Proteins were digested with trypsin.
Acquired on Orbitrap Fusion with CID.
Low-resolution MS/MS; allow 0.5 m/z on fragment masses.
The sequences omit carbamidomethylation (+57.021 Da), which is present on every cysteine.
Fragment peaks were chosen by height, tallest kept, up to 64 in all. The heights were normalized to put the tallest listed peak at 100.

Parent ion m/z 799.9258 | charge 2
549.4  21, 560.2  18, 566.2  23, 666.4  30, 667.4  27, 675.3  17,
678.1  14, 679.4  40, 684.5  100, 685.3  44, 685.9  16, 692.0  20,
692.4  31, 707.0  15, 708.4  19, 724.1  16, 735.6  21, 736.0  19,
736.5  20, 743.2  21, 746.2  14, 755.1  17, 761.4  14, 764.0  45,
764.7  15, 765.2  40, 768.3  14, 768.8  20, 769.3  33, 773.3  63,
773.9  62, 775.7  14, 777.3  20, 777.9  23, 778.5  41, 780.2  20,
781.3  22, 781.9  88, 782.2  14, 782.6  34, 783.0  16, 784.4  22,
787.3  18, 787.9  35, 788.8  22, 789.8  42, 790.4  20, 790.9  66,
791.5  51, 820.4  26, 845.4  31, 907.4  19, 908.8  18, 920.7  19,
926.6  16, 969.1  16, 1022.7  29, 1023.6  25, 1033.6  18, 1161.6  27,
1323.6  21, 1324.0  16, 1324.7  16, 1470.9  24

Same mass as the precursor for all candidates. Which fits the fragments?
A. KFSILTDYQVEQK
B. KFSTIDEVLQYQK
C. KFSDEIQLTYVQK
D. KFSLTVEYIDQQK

Candidate B. b and y ions matched to peaks: 4 for A, 13 for B, 4 for C and 5 for D.

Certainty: confident
Ions assigned: 790.9 (prec-H2O++) | 778.5 (y6) | 679.4 (y5) | 692.4 (b6) | 1022.7 (y8) | 1161.6 (b10) | 1470.9 (y12) | 566.2 (y4) | 549.4 (a5 or y4-NH3) | 1323.6 (y11) | 907.4 (y7) | 736.0 (y12++) | 920.7 (b8) | 560.2 (b5-NH3) | 1033.6 (b9) | 675.3 (b6-NH3) | 761.4 (y6-NH3)